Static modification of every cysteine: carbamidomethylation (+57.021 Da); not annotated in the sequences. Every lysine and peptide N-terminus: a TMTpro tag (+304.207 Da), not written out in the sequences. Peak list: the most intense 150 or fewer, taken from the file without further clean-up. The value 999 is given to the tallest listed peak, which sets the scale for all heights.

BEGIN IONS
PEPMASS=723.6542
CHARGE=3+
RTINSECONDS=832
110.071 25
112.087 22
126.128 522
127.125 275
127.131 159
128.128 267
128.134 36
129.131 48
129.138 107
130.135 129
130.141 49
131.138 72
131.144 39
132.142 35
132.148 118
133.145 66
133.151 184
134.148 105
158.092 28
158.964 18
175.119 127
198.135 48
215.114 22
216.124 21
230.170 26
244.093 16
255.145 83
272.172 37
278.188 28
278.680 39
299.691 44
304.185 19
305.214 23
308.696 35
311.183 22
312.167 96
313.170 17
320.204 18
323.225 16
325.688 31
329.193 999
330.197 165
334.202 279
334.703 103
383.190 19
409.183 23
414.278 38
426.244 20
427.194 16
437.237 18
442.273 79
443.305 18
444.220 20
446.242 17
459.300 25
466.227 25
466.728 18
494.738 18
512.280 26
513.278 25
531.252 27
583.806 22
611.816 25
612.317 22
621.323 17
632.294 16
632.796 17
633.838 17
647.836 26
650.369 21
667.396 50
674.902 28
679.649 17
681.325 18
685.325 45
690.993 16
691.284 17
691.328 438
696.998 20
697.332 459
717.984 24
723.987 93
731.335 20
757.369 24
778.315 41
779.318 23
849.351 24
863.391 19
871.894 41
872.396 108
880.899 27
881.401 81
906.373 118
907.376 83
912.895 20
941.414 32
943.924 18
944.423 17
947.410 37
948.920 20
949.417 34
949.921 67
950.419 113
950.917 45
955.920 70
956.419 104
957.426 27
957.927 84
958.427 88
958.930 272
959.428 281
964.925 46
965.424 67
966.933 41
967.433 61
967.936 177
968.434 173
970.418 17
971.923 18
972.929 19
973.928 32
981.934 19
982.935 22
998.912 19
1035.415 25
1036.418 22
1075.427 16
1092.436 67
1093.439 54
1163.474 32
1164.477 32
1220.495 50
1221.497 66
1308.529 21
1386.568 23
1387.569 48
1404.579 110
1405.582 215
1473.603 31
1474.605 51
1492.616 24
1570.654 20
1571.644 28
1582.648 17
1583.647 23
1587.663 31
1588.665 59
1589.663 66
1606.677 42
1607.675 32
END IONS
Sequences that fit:
* HRS[+79.9663]PSGAGEGASCSDGPR [firm]
Molecular formula: C76[13C]7H135N28[15N]2O34PS; Monoisotopic mass: 2167.9391 Da; Precursor mass error: +0.8 ppm; Intensity explained: 55%; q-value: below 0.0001; Protein: G protein-regulated inducer of neurite outgrowth 1 (GPRIN1, Q7Z2K8); Residues: 71-88; Order not shown by the fragments: P4-S5
Peak assignments: [(110.071, "imm(H)"), (112.087, "imm(R-NH3)"), (126.128, "reporter ion"), (127.125, "reporter ion"), (127.131, "reporter ion"), (128.128, "reporter ion"), (128.134, "reporter ion"), (129.131, "reporter ion"), (129.138, "reporter ion"), (130.135, "reporter ion"), (130.141, "reporter ion"), (131.138, "reporter ion"), (131.144, "reporter ion"), (132.142, "reporter ion"), (132.148, "reporter ion"), (133.145, "reporter ion"), (133.151, "reporter ion"), (134.148, "reporter ion"), (158.092, "y1-NH3"), (175.119, "y1"), (244.093, "int. GEG"), (255.145, "y2-NH3"), (272.172, "y2"), (299.691, "b2(2+)"), (305.214, "cleaved tag"), (311.183, "y3-H2O"), (312.167, "y3-NH3"), (313.170, "y3-NH3 M+1"), (329.193, "y3"), (330.197, "y3 M+1"), (334.202, "b3-H3PO4(2+)"), (334.703, "b3-H3PO4(2+) M+1"), (383.190, "b3(2+)"), (414.278, "a1"), (426.244, "b5-H3PO4(2+)"), (427.194, "y4-NH3"), (442.273, "b1"), (444.220, "y4"), (466.227, "b5-H2O(2+)"), (466.728, "b5-H2O(2+) M+1"), (494.738, "b6-H2O(2+)"), (531.252, "y5"), (611.816, "b10-H3PO4(2+)"), (612.317, "b10-H3PO4(2+) M+1"), (632.294, "b9(2+)"), (632.796, "b9(2+) M+1"), (667.396, "b3-H3PO4"), (690.993, "parent-H3PO4(3+)"), (691.284, "y6"), (717.984, "parent-NH3(3+)"), (778.315, "y7"), (779.318, "y7 M+1"), (849.351, "y8"), (871.894, "b15-H3PO4(2+)"), (906.373, "y9"), (907.376, "y9 M+1"), (1035.415, "y10"), (1036.418, "y10 M+1"), (1092.436, "y11"), (1093.439, "y11 M+1"), (1163.474, "y12"), (1164.477, "y12 M+1"), (1220.495, "y13"), (1221.497, "y13 M+1"), (1386.568, "y15-H2O"), (1404.579, "y15"), (1473.603, "y16-H3PO4"), (1474.605, "y16-H3PO4 M+1")]

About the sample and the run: Sampled organism(s): Homo sapiens. Conditions of this sample: material: cortical organoids. Protease for the digest: trypsin. Instrument and fragmentation method: Orbitrap Fusion Lumos, HCD.